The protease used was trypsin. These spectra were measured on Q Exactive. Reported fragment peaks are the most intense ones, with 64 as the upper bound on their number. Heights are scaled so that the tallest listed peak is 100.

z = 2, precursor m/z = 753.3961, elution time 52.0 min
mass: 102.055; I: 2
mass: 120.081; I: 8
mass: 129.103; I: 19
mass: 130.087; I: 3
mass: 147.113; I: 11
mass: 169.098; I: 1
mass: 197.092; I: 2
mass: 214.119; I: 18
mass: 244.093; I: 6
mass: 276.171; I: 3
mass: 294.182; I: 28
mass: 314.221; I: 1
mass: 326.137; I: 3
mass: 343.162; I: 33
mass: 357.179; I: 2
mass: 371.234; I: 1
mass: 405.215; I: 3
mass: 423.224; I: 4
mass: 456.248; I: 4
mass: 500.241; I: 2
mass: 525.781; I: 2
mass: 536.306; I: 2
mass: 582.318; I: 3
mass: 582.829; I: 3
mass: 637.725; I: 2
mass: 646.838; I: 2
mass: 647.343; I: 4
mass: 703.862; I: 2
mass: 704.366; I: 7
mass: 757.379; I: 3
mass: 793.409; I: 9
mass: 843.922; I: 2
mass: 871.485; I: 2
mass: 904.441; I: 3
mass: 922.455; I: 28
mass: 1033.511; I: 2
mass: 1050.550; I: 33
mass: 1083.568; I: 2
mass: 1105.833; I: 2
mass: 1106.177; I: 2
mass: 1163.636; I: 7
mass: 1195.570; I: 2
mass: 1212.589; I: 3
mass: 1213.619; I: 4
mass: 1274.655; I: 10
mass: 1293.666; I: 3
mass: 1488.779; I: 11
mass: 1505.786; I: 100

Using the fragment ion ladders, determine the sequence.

With m/z 753.3961 and charge 2+, the precursor has a neutral mass of 1504.778 Da.

Stepping through the y ions from the C-terminus, beginning from water plus a proton (19.018):
y1 147.113: +128.095 = K
y2 294.182: +147.069 = F
y3 423.224: +129.042 = E
y4 536.306: +113.082 = L/I
y6 793.409: +257.103 = perhaps A + W, or C(+57.02) + P, or E + Q (order unknown)
y7 922.455: +129.046 = E
y8 1050.550: +128.095 = K
y9 1163.636: +113.086 = L/I
Difference between MH+ and the last y ion: 342.15 = residues not identified by this step

The b ladder begins at 1.007 (a proton) and is read from the N-terminus:
b2 214.119: +213.112 = perhaps G + R, or N + V (order unknown)
b3 343.162: +129.043 = E
b4 456.248: +113.086 = L/I
b(n) 1083.568: +627.320 = residues not identified by this step
The last b ion falls 404.21 short of MH+ minus water, which corresponds to residues not identified by this step

These singly charged ions give only part of the sequence: <213.112>ELKE<257.103>LEFK. Read L as L or I.

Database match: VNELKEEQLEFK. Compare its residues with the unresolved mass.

213.112 = VN (calculated 213.111)
257.103 = EQ (calculated 257.101)
The whole peptide comes to 1504.777 Da, against 1504.778 measured.

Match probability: 99%
Peak annotations:
147.113 y1 +K
294.182 y2 +F
423.224 y3 +E
536.306 y4 +L
793.409 y6 +EQ
922.455 y7 +E
1050.550 y8 +K
525.781 y8++
1163.636 y9 +L
582.318 y9++
646.838 y10++ +E
703.862 y11++ +N
214.119 b2 +VN
343.162 b3 +E
456.248 b4 +L
1083.568 b9
129.103 y1-H2O
130.087 y1-NH3
276.171 y2-H2O
405.215 y3-H2O
647.343 y5-NH3
904.441 y7-H2O
1033.511 y8-NH3
1274.655 y10-H2O
197.092 b2-NH3
326.137 b3-NH3
1505.786 prec
244.093 internal NE
357.179 internal NEL
102.055 immonium E
120.081 immonium F